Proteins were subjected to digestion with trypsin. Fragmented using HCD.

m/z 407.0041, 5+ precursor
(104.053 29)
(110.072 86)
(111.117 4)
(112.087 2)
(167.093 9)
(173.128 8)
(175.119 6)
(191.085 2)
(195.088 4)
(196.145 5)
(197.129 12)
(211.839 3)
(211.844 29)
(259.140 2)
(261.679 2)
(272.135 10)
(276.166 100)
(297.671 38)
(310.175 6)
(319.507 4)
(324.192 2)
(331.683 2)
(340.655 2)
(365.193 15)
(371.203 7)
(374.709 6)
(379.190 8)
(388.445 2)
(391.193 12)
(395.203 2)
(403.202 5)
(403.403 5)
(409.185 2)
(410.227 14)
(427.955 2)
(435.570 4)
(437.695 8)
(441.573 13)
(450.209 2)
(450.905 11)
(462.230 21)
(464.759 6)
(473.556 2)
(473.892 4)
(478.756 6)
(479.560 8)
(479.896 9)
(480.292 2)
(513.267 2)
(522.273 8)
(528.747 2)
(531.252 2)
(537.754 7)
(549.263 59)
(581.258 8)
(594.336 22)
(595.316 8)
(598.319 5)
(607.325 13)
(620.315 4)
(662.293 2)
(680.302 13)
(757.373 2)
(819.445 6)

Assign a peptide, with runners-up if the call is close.
(-17.03)-QIVRDPGAHSLGHMSADTR
Est. probability: 0.99

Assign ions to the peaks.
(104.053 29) imm(M)
(110.072 86) imm(H)
(111.117 4) n/a
(112.087 2) imm(R-NH3)
(167.093 9) internal GH-CO
(173.128 8) n/a
(175.119 6) y1
(191.085 2) n/a
(195.088 4) internal GH
(196.145 5) n/a
(197.129 12) a2
(211.839 3) n/a
(211.844 29) n/a
(259.140 2) y2-NH3
(261.679 2) n/a
(272.135 10) internal RD
(276.166 100) y2
(297.671 38) n/a
(310.175 6) n/a
(319.507 4) n/a
(324.192 2) b3
(331.683 2) n/a
(340.655 2) y6++
(365.193 15) n/a
(371.203 7) internal VRD
(374.709 6) n/a
(379.190 8) n/a
(388.445 2) n/a
(391.193 12) y3
(395.203 2) internal HSLG
(403.202 5) n/a
(403.403 5) precursor-H2O^5
(409.185 2) y7++
(410.227 14) n/a
(427.955 2) n/a
(435.570 4) n/a
(437.695 8) y8++
(441.573 13) n/a
(450.209 2) internal PGAHS
(450.905 11) n/a
(462.230 21) y4
(464.759 6) n/a
(473.556 2) n/a
(473.892 4) n/a
(478.756 6) n/a
(479.560 8) y14+++
(479.896 9) y14+++ isotope
(480.292 2) b4
(513.267 2) n/a
(522.273 8) n/a
(528.747 2) y10-H2O++
(531.252 2) y5-H2O
(537.754 7) y10++
(549.263 59) y5
(581.258 8) n/a
(594.336 22) n/a
(595.316 8) b5
(598.319 5) n/a
(607.325 13) n/a
(620.315 4) n/a
(662.293 2) y6-H2O
(680.302 13) y6
(757.373 2) n/a
(819.445 6) n/a

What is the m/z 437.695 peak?
The peak at m/z 437.695 comes from y8++, that is, the last 8 residues (GHMSADTR), charge 2+.

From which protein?
Transcription factor 20 (TCF20, Q9UGU0), residues 875 to 893.

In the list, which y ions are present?
y1, y2, y3, y4, y5, y6, y7, y8, y10 and y14.